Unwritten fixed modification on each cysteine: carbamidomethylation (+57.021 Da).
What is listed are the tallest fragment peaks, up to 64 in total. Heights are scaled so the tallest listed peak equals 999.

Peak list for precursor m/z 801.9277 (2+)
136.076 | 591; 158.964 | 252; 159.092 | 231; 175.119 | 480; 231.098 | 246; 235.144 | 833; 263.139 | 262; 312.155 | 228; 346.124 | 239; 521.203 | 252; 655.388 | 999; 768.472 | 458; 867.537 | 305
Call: YVTEDQVLPQAALR - fairly confident
Precursor mass error: -0.3 ppm
Intensity explained: 82%
Bond coverage: 5 of 13
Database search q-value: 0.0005
Peak labels:
655.388,y6
235.144,a2
136.076,Y immonium
175.119,y1
768.472,y7
867.537,y8
263.139,b2
231.098,int. TE
346.124,int. TED

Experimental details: Sampled organism(s): Rattus norvegicus. Conditions of this sample: method: nanoLC-MS/MS, data-dependent acquisition, label-free. For digestion, trypsin was used.